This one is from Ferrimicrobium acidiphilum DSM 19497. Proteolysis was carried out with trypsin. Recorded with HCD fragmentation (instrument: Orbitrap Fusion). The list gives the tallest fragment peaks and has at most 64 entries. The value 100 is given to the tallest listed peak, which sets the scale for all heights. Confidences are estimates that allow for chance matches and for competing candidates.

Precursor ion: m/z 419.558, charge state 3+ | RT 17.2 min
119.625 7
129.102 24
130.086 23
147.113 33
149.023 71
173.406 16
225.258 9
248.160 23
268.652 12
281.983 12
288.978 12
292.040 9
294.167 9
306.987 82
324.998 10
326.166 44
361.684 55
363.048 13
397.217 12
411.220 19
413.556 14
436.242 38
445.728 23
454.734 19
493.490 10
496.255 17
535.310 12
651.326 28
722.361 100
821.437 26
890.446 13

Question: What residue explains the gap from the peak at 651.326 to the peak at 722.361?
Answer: The gap equals 71.035 and corresponds to alanine (A), which has a residue mass of 71.037.

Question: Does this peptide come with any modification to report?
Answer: No modifications to list.

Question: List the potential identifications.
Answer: HRIEDAVSTTK
Probability correct: 99%
Runners-up: nothing close

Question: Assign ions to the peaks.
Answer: 129.102 is y1-H2O | 130.086 is y1-NH3 | 147.113 is y1 | 248.160 is y2 | 268.652 is b4^2 | 294.167 is b2 | 326.166 is b5^2 | 361.684 is b6^2 | 411.220 is b7^2 | 413.556 is precursor-H2O^3 | 436.242 is y4 | 445.728 is b8-H2O^2 | 454.734 is b8^2 | 496.255 is b9-H2O^2 | 535.310 is y5 | 651.326 is b5 | 722.361 is b6 | 821.437 is b7 | 890.446 is b8-H2O

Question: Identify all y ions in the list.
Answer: y1, y2, y4 and y5.